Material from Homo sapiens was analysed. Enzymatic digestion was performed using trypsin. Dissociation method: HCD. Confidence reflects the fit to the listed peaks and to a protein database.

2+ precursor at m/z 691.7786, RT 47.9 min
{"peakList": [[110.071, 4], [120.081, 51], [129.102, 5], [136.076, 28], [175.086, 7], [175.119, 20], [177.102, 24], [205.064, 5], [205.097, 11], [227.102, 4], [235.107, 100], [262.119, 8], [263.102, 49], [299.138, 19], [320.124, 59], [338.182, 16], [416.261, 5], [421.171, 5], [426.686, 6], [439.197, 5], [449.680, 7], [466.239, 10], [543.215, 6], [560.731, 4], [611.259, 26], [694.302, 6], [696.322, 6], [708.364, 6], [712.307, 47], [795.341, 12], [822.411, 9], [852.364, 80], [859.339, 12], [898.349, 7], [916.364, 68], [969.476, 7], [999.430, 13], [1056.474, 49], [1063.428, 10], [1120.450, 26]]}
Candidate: DFGFGMTC(cam)Q(deam)YR 0.99
Modifications: carbamidomethylation on C8 and deamidation on Q9; Formula: C60H83N15O19S2; Monoisotopic mass: 1381.5431 Da; Mass error: -0.3 ppm; Measured neutral mass: 1381.543 Da
Peak assignments: 175.119 = y1, 338.182 = y2, 859.339 = y6, 916.364 = y7, 1063.428 = y8, 1120.450 = y9, 560.731 = y9++, 263.102 = b2, 320.124 = b3, 421.171 = y6-H2O++, 898.349 = y7-H2O, 449.680 = y7-H2O++, 235.107 = a2, 177.102 = internal-FG-CO, 205.097 = internal-FG, 262.119 = internal-GFG, 120.081 = immonium F, 136.076 = immonium Y